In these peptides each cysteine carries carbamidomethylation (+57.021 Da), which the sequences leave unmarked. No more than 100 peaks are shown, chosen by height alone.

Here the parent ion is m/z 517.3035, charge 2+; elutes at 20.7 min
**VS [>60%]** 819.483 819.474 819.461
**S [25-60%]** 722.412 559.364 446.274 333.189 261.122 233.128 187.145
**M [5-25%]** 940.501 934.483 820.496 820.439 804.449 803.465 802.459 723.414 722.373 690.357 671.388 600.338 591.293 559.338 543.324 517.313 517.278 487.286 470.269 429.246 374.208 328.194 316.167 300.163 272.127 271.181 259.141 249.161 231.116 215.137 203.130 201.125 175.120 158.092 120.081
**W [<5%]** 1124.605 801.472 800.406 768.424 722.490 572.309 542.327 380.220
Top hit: TLPYILGTR
Probability correct: 99%
Calculated monoisotopic mass: 1032.5968 Da | Mass error: -4.2 ppm | Explained intensity: 60% | Precursor neutral mass: 1032.592 Da | Order not fixed by the main ion series: T1-L2, G7-T8
Fragment ions: 158.092 y1-NH3; 175.120 y1; 187.145 a2; 215.137 b2; 233.128 int(PY-CO); 259.141 y2-NH3; 261.122 int(PY); 271.181 y5-H2O++; 316.167 y3-NH3; 333.189 y3; 374.208 int(LPY); 429.246 y4-NH3; 446.274 y4; 487.286 int(LPYI); 517.313 parent++; 542.327 y5-NH3; 559.364 y5; 722.412 y6; 723.414 y6 iso1; 801.472 y7-H2O; 802.459 y7-NH3; 819.474 y7

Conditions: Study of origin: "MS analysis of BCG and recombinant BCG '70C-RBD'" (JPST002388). Sample conditions: organism: Mycobacterium bovis BCG; medium: Sauton medium; extract: SDS-PAGE gel band, in-gel trypsin digest. Enzymatic digestion was performed using trypsin. Recorded on TripleTOF 5600.